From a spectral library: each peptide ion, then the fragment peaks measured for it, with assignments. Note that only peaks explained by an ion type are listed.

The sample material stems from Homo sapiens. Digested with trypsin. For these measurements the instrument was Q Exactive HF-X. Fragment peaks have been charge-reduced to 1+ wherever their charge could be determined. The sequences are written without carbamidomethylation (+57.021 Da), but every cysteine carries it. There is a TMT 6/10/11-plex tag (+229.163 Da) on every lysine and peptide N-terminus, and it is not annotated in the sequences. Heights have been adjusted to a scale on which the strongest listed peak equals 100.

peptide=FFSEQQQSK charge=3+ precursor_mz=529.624
101.071 20 imm(Q)
102.055 18 imm(E)
120.081 12 imm(F)
230.171 100 whole tag
349.245 9 a1
376.277 43 y1
377.240 27 b1
463.309 42 y2
496.313 7 a2
524.309 26 b2
573.357 5 y3-18
574.341 10 y3-17
583.345 5 a3
591.368 15 y3
593.330 16 b3-18
611.341 23 b3
712.389 5 a4
722.372 4 b4-18
740.384 8 b4
Posterior probability: 0.99

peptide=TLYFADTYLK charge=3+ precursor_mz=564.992
120.081 67 imm(F)
136.076 94 imm(Y)
230.171 40 whole tag
331.219 23 b1
376.277 100 y1
444.303 53 b2
489.361 91 y2
579.373 15 a3
607.367 88 b3
652.427 20 y3
754.436 43 b4
940.501 12 b6
Posterior probability: 0.99